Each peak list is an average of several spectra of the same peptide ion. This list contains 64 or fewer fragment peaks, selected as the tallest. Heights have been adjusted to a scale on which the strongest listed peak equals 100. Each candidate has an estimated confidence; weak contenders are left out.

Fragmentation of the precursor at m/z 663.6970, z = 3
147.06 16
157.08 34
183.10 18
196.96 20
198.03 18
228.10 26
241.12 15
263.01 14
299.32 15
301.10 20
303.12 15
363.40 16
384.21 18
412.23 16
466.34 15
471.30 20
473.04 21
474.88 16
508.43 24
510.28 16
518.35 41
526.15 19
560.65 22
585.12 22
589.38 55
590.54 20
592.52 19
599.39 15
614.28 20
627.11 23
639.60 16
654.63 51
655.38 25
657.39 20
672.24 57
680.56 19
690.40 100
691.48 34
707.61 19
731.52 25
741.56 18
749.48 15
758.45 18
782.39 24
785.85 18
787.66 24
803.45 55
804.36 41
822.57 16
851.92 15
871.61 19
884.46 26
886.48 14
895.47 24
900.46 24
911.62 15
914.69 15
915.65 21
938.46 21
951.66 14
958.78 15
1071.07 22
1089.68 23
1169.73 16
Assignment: ALLNIFDIAGSALTAQSQR - 99%
Molecular formula: C87H145N25O28
Explained intensity: 36%
Backbone bonds with an ion: 9 of 18
From protein: Flagellar basal-body rod protein FlgC (flgC, P0ABX2)
Protein positions: 2-20
Assigned peaks:
147.06 16 ?
157.08 34 a2 or y1-18
183.10 18 ?
196.96 20 ?
198.03 18 ?
228.10 26 ?
241.12 15 ?
263.01 14 ?
299.32 15 ?
301.10 20 ?
303.12 15 y2
363.40 16 ?
384.21 18 ?
412.23 16 b4
466.34 15 ?
471.30 20 ?
473.04 21 ?
474.88 16 ?
508.43 24 b5-17
510.28 16 ?
518.35 41 y4
526.15 19 ?
560.65 22 ?
585.12 22 b12-18^2
589.38 55 y5
590.54 20 y5 13C
592.52 19 ?
599.39 15 ?
614.28 20 ?
627.11 23 ?
639.60 16 ?
654.63 51 ?
655.38 25 ?
657.39 20 ?
672.24 57 b6
680.56 19 ?
690.40 100 y6
691.48 34 y6 13C
707.61 19 ?
731.52 25 ?
741.56 18 ?
749.48 15 ?
758.45 18 ?
782.39 24 ?
785.85 18 ?
787.66 24 b7
803.45 55 y7
804.36 41 ?
822.57 16 ?
851.92 15 ?
871.61 19 ?
884.46 26 ?
886.48 14 ?
895.47 24 ?
900.46 24 b8
911.62 15 ?
914.69 15 ?
915.65 21 ?
938.46 21 ?
951.66 14 ?
958.78 15 ?
1071.07 22 ?
1089.68 23 y11
1169.73 16 ?

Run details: Taxon: Escherichia coli. Fragmentation mode: HCD. MS2 resolution: low (0.5 m/z tolerance).